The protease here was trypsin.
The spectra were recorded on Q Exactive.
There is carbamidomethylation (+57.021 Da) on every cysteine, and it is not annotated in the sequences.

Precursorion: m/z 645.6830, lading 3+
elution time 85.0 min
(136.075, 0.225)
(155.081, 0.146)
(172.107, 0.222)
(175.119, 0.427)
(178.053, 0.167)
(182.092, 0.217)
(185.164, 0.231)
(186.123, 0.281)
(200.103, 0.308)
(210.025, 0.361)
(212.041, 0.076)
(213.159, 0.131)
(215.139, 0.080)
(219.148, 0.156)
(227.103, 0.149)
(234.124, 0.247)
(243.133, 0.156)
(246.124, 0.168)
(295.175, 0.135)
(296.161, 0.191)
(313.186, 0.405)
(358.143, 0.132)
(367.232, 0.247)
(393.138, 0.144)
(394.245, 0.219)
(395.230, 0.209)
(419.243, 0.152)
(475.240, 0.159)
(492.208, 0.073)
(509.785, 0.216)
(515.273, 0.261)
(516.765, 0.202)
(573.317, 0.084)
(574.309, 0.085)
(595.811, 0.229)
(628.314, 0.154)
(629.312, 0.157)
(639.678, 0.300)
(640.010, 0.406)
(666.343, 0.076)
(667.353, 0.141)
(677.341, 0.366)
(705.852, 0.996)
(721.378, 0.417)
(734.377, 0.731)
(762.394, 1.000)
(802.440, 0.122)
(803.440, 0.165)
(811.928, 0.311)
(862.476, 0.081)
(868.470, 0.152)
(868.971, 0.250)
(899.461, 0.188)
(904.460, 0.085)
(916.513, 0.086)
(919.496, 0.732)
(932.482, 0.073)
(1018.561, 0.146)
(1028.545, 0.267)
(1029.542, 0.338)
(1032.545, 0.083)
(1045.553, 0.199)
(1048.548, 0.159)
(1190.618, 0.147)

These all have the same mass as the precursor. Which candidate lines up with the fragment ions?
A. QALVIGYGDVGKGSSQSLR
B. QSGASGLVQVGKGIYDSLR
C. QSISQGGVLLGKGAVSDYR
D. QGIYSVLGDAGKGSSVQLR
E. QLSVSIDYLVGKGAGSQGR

A (QALVIGYGDVGKGSSQSLR).

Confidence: secure
Interpreted peaks:
136.075	immonium Y
172.107	a2
175.119	y1
182.092	b2-H2O
185.164	int LV-CO
186.123	int GK
200.103	b2
213.159	int LV
295.175	b3-H2O
296.161	b3-NH3
313.186	b3
393.138	int GYGD
394.245	b4-H2O
395.230	b4-NH3
509.785	y10^2
595.811	y12^2
639.678	precursor-H2O^3
640.010	precursor-NH3^3
677.341	y13^2
705.852	y14^2
734.377	y7
762.394	y15^2
802.440	b8
811.928	y16^2
862.476	y8
868.470	y17^2
868.971	y17^2+i
899.461	b9-H2O
919.496	y9
1018.561	y10
1190.618	y12